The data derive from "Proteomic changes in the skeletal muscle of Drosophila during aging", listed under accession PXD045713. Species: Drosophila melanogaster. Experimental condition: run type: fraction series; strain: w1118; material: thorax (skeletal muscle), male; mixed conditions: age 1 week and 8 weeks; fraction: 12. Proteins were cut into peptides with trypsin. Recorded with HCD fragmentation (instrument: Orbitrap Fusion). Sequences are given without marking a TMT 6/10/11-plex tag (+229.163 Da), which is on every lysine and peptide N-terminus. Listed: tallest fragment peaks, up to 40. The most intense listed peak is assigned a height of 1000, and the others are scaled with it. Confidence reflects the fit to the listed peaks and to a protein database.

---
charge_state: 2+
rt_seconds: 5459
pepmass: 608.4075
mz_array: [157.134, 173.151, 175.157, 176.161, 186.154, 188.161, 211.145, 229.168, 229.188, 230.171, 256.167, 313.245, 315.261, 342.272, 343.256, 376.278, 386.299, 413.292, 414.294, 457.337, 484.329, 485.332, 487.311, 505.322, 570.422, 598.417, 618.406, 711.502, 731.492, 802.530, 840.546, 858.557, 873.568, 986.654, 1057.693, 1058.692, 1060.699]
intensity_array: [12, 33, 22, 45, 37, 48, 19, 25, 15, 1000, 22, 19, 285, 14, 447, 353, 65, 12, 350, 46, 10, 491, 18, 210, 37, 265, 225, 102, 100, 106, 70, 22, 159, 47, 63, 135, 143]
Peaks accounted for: 376.28 = y1, 505.32 = y2, 618.41 = y3, 731.49 = y4, 802.53 = y5, 873.57 = y6, 343.26 = b1, 414.29 = b2, 485.33 = b3, 598.42 = b4, 711.50 = b5, 840.55 = b6, 487.31 = y2-18, 315.26 = a1, 386.30 = a2, 457.34 = a3, 570.42 = a4, 256.17 = AAI internal, 230.17 = cleaved tag
Proposed peptide: LAAILEK (85%); alternatively IAALLEK (10%)
PTMs: only the fixed ones
Formula: C51[13C]8H104N10[15N]2O14
Backbone bonds with an ion: 6 of 6
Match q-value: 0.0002
Measured neutral mass: 1214.800 Da
Order not shown by the fragments: none